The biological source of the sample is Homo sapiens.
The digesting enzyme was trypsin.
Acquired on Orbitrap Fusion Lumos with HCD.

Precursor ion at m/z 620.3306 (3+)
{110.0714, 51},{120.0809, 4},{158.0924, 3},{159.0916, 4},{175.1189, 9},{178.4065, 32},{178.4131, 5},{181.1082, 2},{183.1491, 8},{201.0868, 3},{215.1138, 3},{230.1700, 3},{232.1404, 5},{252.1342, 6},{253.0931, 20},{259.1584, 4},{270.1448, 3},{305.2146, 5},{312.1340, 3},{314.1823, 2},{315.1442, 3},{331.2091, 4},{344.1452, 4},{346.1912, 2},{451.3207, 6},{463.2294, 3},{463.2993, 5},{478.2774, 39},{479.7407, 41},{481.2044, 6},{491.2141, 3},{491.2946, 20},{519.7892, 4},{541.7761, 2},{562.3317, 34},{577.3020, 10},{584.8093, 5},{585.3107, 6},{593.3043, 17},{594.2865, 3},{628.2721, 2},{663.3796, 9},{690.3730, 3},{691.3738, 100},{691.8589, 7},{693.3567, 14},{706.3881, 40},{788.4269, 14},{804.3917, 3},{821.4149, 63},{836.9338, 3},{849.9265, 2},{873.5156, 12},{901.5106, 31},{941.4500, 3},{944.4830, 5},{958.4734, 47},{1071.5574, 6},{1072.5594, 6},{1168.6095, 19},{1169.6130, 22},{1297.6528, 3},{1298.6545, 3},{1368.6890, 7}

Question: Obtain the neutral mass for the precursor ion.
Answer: It is 1857.970 Da, since (m/z − 1.00728) × 3 gives that value.

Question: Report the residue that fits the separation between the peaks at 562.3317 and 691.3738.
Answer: The step is 129.0421; glutamate (E) has residue mass 129.0426 and matches it.

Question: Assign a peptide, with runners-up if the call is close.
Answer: (+304.21)-WAEPIHDLDFVGR, near certain

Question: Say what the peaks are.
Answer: 110.0714: Imm-H | 120.0809: Imm-F | 158.0924: y1-NH3 | 159.0916: Imm-W | 175.1189: y1 | 201.0868: int. AE | 215.1138: y2-NH3 | 232.1404: y2 | 253.0931: int. HD | 305.2146: whole tag | 314.1823: y3-NH3 | 331.2091: y3 | 344.1452: int. DLD | 463.2294: int. PIHD | 463.2993: a1 | 478.2774: y4 | 479.7407: y8++ | 481.2044: int. HDLD | 491.2141: int. DLDF | 491.2946: b1 | 519.7892: b6++ | 562.3317: b2 | 577.3020: b7++ | 584.8093: y10++ | 585.3107: y10++ 13C | 593.3043: y5 | 663.3796: a3 | 691.3738: b3 | 706.3881: y6 | 788.4269: b4 | 804.3917: y7-NH3 | 821.4149: y7 | 873.5156: a5 | 901.5106: b5 | 941.4500: y8-NH3 | 958.4734: y8 | 1071.5574: y9 | 1072.5594: y9 13C | 1168.6095: y10 | 1169.6130: y10 13C | 1297.6528: y11 | 1298.6545: y11 13C | 1368.6890: y12

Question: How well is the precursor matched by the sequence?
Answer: Calc. m/z 620.3306, error +0.1 ppm.

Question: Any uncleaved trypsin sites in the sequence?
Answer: No.